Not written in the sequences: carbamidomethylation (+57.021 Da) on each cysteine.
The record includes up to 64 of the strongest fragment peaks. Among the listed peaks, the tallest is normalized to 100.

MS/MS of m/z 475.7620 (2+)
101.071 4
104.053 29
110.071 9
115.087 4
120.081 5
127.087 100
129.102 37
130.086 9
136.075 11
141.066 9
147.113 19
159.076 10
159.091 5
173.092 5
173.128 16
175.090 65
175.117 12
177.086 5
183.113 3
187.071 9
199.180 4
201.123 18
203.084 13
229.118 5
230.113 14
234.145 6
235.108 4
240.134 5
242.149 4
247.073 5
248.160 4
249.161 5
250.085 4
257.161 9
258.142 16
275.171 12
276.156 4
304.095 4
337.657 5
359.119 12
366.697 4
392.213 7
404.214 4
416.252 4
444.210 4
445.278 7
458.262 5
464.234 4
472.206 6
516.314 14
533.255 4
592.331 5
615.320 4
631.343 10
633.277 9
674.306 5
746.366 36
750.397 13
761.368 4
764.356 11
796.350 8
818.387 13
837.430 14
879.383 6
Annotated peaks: y1-18 (129.102), y1-17 (130.086), y1 (147.113), a2 (173.128), b2-18 (183.113), b2 (201.123), y2 (234.145), y8-18(2+) (366.697), y4 (392.213), y6 (592.331), y8 (750.397), y9 (837.430)
Potential peptides:
1. ISSASISASK, confident
Modifications: none; Chemical formula: C39H71N11O16; Cleavages seen: 6 of 9; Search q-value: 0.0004; Peptide ends: one end was not made by the enzyme

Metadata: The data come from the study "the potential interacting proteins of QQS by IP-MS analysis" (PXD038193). Species sampled: Arabidopsis thaliana. Recorded for this sample: material: anthers; time: flower stage 12-15; genotype: QQS overexpression (35S:QQS-GFP); extract: anti-GFP immunoprecipitation. Protease used: trypsin. MS2 spectra: HCD, acquired on LTQ.